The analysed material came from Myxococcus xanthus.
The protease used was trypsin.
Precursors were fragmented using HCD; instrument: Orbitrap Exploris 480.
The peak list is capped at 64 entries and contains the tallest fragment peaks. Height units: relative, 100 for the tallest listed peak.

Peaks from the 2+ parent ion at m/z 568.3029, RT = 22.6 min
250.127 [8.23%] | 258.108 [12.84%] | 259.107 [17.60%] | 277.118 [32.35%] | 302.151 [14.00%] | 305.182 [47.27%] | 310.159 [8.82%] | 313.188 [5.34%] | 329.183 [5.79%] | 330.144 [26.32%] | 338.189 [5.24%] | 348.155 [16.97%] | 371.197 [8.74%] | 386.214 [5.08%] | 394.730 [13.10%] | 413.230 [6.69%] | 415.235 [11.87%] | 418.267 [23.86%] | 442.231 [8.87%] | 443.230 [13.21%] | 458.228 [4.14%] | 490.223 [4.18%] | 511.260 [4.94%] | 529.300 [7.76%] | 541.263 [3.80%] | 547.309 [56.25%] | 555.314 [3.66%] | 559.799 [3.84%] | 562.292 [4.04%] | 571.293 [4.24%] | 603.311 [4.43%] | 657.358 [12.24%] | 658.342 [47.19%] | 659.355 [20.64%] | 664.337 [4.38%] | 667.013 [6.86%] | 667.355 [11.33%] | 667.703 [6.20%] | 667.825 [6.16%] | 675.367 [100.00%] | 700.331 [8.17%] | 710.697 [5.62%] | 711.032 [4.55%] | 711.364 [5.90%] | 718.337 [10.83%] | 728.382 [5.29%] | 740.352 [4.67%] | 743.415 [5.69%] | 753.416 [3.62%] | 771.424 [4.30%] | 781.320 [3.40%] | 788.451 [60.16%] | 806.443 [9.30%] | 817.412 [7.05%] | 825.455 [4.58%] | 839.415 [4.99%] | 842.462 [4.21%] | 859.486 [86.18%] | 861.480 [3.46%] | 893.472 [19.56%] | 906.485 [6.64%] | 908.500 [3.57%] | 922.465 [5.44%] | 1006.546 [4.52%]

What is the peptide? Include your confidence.
EFALQEISAK
Confidence: high, 99%

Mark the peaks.
258.11 = int QE, 259.11 = b2-H2O+, 277.12 = b2+, 305.18 = y3+, 313.19 = int ALQ, 329.18 = y6-H2O++, 330.14 = b3-H2O+, 338.19 = y6++, 348.16 = b3+, 386.21 = y7-NH3++, 394.73 = y7++, 418.27 = y4+, 442.23 = int ALQE, 443.23 = b4-H2O+, 458.23 = int QEIS, 529.30 = y5-H2O+, 547.31 = y5+, 571.29 = b5-H2O+, 657.36 = y6-H2O+, 658.34 = y6-NH3+, 675.37 = y6+, 700.33 = b6-H2O+, 718.34 = b6+, 771.42 = y7-NH3+, 788.45 = y7+, 842.46 = y8-NH3+, 859.49 = y8+, 1006.55 = y9+

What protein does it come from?
Hsp70 family protein (HNV28_31390, A0A4Y6CB48), residues 112 to 121.

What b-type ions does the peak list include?
b2, b3 and b6.